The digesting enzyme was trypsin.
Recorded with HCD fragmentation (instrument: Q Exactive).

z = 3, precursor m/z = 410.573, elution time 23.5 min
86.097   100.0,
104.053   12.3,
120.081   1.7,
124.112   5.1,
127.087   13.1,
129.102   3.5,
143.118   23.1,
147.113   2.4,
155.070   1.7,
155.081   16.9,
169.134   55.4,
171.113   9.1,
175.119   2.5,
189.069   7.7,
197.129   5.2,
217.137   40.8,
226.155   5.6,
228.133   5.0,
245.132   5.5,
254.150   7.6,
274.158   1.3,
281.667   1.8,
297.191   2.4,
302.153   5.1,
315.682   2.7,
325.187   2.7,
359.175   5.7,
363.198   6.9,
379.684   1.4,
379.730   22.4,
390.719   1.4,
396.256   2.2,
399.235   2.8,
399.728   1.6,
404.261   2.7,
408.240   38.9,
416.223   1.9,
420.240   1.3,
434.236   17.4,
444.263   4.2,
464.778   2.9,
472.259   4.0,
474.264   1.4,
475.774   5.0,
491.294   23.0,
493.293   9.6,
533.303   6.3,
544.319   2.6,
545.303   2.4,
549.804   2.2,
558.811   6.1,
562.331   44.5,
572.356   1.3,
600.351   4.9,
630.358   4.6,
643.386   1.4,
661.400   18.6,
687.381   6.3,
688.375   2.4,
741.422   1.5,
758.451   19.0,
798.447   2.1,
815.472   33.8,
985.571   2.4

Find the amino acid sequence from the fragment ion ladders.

Precursor m/z 410.573, charge 3+, neutral mass 1228.697 Da.

y series (read from the C-terminus; start 19.018, water plus a proton):
y1 147.113: +128.095 = K
y3 404.261: +257.148 = tentatively E + K, or R + T, order unknown
y4 491.294: +87.033 = S
y5 562.331: +71.037 = A
y6 661.400: +99.069 = V
y7 758.451: +97.051 = P
y8 815.472: +57.021 = G
y10 985.571: +170.099 = tentatively A + V, or G + L/I, order unknown
Difference between MH+ and the last y ion: 244.13 = tentatively F + P, or L/I + M, order unknown

Stepping through the b ions from the N-terminus, beginning from a proton (1.007):
b2 245.132: +244.125 = tentatively F + P, or L/I + M, order unknown
b3 302.153: +57.021 = G
b5 472.259: +170.106 = tentatively A + V, or G + L/I, order unknown

Joining the ladders at b 302.153 and y 815.472: 113.09 = L/I

These singly charged ions give only part of the sequence: [gap 244.125]GLGPVAS[gap 257.148]K. Each L may be isoleucine.

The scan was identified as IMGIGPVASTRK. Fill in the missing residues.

244.125 = IM (calculated 244.125)
257.148 = TR (calculated 257.149)
The peptide's calculated mass is 1228.696 Da.

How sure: 0.99
Fragment matches: 86.097 -> imm. L/I; 104.053 -> imm. M; 127.087 -> internal GP-CO; 129.102 -> y1-H2O; 143.118 -> internal GI-CO; 147.113 -> y1; 155.081 -> internal GP; 169.134 -> internal PV-CO; 171.113 -> internal GI; 189.069 -> internal MG; 197.129 -> internal PV; 217.137 -> a2; 228.133 -> internal GIG; 245.132 -> b2; 254.150 -> internal GPV; 274.158 -> a3; 281.667 -> y5 2+; 302.153 -> b3; 325.187 -> internal GIGP; 359.175 -> internal MGIG; 379.730 -> y7 2+; 399.235 -> y8-H2O 2+; 399.728 -> y8-NH3 2+; 404.261 -> y3; 408.240 -> y8 2+; 416.223 -> internal ASTR; 444.263 -> a5; 464.778 -> y9 2+; 472.259 -> b5; 474.264 -> y4-NH3; 491.294 -> y4; 493.293 -> y10 2+; 544.319 -> y5-H2O; 545.303 -> y5-NH3; 549.804 -> y11-H2O 2+; 558.811 -> y11 2+; 562.331 -> y5; 643.386 -> y6-H2O; 661.400 -> y6; 741.422 -> y7-NH3; 758.451 -> y7; 798.447 -> y8-NH3; 815.472 -> y8; 985.571 -> y10